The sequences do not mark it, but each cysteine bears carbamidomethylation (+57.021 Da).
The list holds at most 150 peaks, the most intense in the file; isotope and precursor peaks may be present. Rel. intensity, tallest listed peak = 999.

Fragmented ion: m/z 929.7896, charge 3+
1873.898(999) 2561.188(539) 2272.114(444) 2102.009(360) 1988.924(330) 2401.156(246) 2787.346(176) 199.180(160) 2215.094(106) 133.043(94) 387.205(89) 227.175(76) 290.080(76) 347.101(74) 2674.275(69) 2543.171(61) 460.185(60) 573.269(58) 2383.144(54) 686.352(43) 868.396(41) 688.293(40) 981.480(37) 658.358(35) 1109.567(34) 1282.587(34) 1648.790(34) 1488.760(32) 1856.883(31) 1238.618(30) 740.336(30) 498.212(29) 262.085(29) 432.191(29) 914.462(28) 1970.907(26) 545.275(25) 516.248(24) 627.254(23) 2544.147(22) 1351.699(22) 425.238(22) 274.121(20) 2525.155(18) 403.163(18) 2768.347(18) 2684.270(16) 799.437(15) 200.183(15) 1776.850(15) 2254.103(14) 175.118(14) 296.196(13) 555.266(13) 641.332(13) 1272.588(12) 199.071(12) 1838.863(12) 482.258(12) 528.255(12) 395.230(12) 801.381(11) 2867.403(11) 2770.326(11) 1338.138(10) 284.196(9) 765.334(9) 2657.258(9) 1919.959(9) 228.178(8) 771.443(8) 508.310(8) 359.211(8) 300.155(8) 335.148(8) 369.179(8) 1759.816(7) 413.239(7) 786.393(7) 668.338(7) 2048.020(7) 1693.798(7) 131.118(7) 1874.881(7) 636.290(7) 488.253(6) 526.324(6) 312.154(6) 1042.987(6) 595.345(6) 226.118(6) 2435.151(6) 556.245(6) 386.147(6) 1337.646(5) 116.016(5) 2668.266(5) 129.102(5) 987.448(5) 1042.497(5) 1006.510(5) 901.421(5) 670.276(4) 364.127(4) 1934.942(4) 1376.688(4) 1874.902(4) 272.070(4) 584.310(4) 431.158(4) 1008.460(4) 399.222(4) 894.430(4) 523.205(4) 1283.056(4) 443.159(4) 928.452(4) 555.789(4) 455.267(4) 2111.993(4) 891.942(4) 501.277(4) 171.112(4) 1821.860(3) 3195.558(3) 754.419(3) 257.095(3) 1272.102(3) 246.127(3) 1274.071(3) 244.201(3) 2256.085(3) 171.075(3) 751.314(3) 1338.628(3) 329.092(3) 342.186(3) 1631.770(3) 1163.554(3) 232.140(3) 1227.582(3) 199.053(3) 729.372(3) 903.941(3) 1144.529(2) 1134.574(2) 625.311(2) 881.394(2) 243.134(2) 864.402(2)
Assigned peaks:
y1: 175.118
y20: 2401.156
y21: 2561.188
y22: 2674.275
y22^2: 1337.646
b2: 227.175
b3: 387.205
b13: 1693.798
y20-H2O: 2383.144
y21-H2O: 2543.171
y21-NH3^2: 1272.588
y22-NH3: 2657.258
a2: 199.180
a3: 359.211
precursor: 2787.346
immonium C(cam): 133.043
a2 M+1: 200.183
b2 M+1: 228.178
y22^2 M+1: 1338.138
y22^2 M+2: 1338.628
Peptide matches:
1. LLCDESTLQQWRYPPSGFGITYR (0.60)

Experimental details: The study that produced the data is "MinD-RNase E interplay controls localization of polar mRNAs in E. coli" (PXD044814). Species sampled: Escherichia coli. Sample details: strain: chi1488 (minicell-producing); material: minicells (cell poles); extract: anti-GFP pull-down of MS2-GFP-bound RNA, on-bead tryptic digest. Protease: trypsin. The instrument was Q Exactive Plus. Where isotope peaks gave a fragment's charge, it was converted to its singly charged m/z.